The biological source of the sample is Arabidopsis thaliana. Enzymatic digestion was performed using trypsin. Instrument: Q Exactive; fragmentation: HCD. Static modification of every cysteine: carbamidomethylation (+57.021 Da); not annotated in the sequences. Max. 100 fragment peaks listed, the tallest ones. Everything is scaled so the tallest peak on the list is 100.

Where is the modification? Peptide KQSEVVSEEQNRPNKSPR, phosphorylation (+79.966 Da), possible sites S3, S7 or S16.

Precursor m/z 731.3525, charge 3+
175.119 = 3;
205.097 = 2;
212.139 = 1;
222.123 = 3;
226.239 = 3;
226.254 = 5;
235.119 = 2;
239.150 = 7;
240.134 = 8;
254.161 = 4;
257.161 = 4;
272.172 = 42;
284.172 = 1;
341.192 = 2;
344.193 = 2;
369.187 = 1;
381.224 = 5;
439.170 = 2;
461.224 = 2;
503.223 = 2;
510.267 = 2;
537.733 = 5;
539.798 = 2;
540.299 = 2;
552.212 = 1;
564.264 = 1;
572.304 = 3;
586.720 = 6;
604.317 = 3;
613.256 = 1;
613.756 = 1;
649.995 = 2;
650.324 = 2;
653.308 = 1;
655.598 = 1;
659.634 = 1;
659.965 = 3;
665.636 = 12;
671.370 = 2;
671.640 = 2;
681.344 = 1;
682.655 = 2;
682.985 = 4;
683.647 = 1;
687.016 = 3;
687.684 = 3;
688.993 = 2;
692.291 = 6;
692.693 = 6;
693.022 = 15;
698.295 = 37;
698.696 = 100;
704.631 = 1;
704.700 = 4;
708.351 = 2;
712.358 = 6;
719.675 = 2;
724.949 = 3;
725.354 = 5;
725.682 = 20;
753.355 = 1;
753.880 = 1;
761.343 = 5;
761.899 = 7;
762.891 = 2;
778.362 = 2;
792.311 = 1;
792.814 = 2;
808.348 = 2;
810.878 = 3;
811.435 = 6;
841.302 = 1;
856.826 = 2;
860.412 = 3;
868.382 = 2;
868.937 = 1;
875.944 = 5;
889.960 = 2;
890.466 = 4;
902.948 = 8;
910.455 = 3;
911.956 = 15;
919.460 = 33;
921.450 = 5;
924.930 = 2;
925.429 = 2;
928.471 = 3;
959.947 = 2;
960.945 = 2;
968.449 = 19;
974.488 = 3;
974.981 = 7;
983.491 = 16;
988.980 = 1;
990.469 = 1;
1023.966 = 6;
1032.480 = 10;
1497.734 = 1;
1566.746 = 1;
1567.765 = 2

Ion evidence (y3 at 439.170, y10++ at 653.308 and y6 at 778.362) fits S16, not S7. The observation of y12++ at 761.343, y13++ at 810.878 and y14++ at 860.412 is consistent with S16 and inconsistent with S3. Site = S16; peptide = KQSEVVSEEQNRPNKS(ph)PR.

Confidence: almost certain, 99%
Assigned peaks: 175.119 y1, 239.150 b2-H2O, 240.134 b2-NH3, 254.161 y2-H2O, 257.161 b2, 272.172 y2, 341.192 y3-H3PO4, 344.193 b3, 439.170 y3, 539.798 y9-H3PO4++, 540.299 y9-H3PO4++ isotope, 564.264 b10-NH3++, 572.304 b5, 604.317 y10-H3PO4++, 653.308 y10++, 671.370 b6, 698.696 p-H3PO4+++, 712.358 y12-H3PO4++, 725.354 p-H2O+++, 725.682 p-NH3+++, 761.343 y12++, 778.362 y6, 810.878 y13++, 860.412 y14++, 868.937 b15-NH3++, 875.944 y15-H3PO4++, 911.956 b16-H3PO4++, 919.460 y16-H3PO4++, 924.930 y15++, 925.429 y15++ isotope, 960.945 b16++, 968.449 y16++, 983.491 y17-H3PO4++, 1023.966 y17-NH3++, 1032.480 y17++